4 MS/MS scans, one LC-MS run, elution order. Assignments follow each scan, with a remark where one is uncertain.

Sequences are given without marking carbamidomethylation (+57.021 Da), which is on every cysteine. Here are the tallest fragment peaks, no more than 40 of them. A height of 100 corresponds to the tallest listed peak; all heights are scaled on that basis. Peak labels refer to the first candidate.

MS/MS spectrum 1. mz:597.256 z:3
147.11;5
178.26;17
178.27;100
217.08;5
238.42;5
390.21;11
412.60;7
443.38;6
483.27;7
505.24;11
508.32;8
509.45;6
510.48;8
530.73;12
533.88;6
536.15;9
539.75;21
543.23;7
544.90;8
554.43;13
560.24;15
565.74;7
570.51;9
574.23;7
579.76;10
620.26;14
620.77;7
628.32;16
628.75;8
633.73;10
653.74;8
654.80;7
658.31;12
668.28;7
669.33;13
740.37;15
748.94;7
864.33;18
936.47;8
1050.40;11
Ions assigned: y4 at 390.21; y5 +D at 505.24; y6 +D at 620.26; y8 +DE at 864.33; y10 +GE at 1050.40; b5 at 483.27; b7 +EG at 669.33; b8 +A at 740.37
Leading candidate: RASPAEGAGEDEDDGASR (confidence 90%)
Theoretical neutral mass: 1788.7511 Da | Precursor neutral mass: 1788.746 Da

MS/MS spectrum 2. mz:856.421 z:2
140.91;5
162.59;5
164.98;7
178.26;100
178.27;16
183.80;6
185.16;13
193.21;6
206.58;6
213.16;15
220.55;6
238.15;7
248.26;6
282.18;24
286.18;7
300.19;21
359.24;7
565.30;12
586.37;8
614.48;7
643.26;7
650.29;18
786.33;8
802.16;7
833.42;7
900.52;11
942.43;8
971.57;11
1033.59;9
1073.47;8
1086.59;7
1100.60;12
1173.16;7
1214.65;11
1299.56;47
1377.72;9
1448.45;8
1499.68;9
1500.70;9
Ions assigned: y5 at 565.30; y9 at 1073.47; y11 +PE at 1299.56; y11(2+) at 650.29; y13 +SL at 1499.68; b2 +IV at 213.16; b3 +S at 300.19; b3-H2O at 282.18; a2 at 185.16
Leading candidate: IVSLPECFNSPYGTK (confidence 90%)
Theoretical neutral mass: 1710.8287 Da | Precursor neutral mass: 1710.827 Da
Probable co-eluting peptide: GEFYNEASNLQVAIR/2 at m/z 855.93, with y3 at 359.24; y5 at 586.37; y8 at 900.52; y10 at 1100.60; y11 at 1214.65

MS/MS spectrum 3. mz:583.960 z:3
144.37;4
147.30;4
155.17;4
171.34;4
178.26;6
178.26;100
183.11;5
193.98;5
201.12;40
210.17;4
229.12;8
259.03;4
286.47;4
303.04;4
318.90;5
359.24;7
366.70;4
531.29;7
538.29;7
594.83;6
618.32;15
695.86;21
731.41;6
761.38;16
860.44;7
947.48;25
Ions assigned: y3 +LAR at 359.24; y5 +GD at 531.29; y6 +S at 618.32; y7 +I at 731.41; y8 +E at 860.44; y9 +S at 947.48; y10(2+) +K at 538.29; y11(2+) +L at 594.83; y13(2+) +SD at 695.86; y14(2+) +M at 761.38; b2 +DL at 229.12; a2 at 201.12
Leading candidate: DLMSDLKSEISGDLAR (confidence 99%)
Theoretical neutral mass: 1748.8615 Da | Precursor neutral mass: 1748.858 Da

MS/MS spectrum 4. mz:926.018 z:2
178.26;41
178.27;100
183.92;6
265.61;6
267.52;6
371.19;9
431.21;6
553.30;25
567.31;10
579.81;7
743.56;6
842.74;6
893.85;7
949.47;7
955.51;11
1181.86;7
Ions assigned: y5 at 553.30; y9 at 955.51; b3 +LEQ at 371.19
Leading candidate: LEQLVSILMASIPPPDK (confidence 60%)
Precursor neutral mass: 1850.021 Da

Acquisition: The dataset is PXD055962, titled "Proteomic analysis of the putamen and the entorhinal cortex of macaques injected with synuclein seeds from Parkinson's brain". Enzyme: trypsin. Instrument: Orbitrap Fusion Lumos; fragmentation: HCD.